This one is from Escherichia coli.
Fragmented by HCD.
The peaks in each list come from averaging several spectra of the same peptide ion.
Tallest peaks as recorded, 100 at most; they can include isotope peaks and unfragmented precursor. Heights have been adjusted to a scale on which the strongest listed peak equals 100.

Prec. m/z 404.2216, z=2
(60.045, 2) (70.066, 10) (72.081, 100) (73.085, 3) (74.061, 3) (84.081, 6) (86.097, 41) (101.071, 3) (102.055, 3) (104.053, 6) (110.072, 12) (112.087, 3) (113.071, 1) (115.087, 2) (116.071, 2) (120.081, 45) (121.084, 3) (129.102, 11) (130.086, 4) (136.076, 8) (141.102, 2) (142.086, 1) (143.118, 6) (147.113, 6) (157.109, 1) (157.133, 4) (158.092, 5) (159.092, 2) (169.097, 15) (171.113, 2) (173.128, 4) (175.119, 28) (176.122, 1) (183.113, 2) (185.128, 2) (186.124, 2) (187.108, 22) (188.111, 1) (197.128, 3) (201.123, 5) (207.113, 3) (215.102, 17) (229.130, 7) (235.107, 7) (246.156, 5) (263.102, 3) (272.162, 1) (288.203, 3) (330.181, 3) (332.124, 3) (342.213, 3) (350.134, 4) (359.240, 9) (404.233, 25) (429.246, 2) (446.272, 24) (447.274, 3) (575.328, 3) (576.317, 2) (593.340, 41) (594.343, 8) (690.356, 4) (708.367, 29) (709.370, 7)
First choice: VDFSLAR [confident]
PTMs: none
Molecular formula: C36H58N10O11
Calculated mass: 806.4287 Da
Matched intensity: 76%
Cleavages seen: 6 of 6
Protein's organism: Escherichia coli
Residues the ladder does not order: none
Assignments: 175.119 y1, 246.156 y2, 359.240 y3, 446.272 y4, 593.340 y5, 708.367 y6, 215.102 b2, 157.109 y1-H2O, 158.092 y1-NH3, 229.130 y2-NH3, 342.213 y3-NH3, 429.246 y4-NH3, 575.328 y5-H2O, 576.317 y5-NH3, 690.356 y6-H2O, 187.108 a2, 157.133 int. LA-CO, 173.128 int. SL-CO, 183.113 int. SL-H2O, 185.128 int. LA, 201.123 int. SL, 207.113 int. FS-CO, 235.107 int. FS, 263.102 int. DF, 272.162 int. SLA, 332.124 int. DFS-H2O, 350.134 int. DFS, 60.045 imm(S), 72.081 imm(V), 86.097 imm(L/I), 112.087 imm(R-NH3), 120.081 imm(F), 73.085 imm(V) isotope, 121.084 imm(F) isotope, 176.122 y1 isotope, 188.111 a2 isotope, 447.274 y4 isotope, 594.343 y5 isotope, 709.370 y6 isotope